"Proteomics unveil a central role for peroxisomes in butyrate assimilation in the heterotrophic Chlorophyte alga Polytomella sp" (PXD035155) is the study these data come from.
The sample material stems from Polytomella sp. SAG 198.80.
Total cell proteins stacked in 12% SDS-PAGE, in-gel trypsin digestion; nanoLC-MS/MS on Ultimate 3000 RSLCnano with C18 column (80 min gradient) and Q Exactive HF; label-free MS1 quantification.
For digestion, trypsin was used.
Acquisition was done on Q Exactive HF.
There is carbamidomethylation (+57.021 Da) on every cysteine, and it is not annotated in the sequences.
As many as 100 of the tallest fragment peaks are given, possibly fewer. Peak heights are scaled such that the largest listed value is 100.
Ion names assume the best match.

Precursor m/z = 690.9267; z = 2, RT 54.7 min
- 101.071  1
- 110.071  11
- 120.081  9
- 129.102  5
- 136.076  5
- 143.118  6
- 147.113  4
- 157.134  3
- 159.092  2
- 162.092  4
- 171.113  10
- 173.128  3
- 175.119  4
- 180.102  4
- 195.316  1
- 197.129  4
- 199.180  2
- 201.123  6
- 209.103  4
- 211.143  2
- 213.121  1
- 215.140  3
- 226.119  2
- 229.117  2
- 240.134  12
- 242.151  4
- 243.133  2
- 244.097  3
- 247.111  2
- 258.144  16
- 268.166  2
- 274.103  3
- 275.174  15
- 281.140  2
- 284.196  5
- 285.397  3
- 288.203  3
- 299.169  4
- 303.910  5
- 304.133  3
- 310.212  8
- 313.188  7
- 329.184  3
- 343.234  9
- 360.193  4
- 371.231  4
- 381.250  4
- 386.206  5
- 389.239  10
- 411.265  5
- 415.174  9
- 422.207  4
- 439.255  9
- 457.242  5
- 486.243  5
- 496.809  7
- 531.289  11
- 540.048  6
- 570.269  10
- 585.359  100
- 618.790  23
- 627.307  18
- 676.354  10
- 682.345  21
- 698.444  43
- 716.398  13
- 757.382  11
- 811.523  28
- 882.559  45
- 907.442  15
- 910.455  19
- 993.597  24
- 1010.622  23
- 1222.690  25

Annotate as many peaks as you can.
101.071 [Q immonium]; 129.102 [y1-18]; 143.118 [int(GL-28)]; 147.113 [y1]; 171.113 [int(GL)]; 173.128 [a2]; 197.129 [int(PV)]; 201.123 [b2]; 211.143 [int(LP)]; 215.140 [int(LE-28)]; 240.134 [b3-18]; 242.151 [int(LQ)]; 243.133 [int(LE)]; 258.144 [b3]; 299.169 [int(GLQ)]; 310.212 [int(LPV)]; 313.188 [int(LQA)]; 343.234 [a4]; 371.231 [b4]; 389.239 [y3]; 439.255 [int(PVLE)]; 496.809 [y9-18^2]; 585.359 [y5]; 698.444 [y6]; 811.523 [y7]; 882.559 [y8]; 993.597 [y9-17]; 1010.622 [y9]

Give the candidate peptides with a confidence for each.
ISGLQALLPVLEK
ID confidence: 99%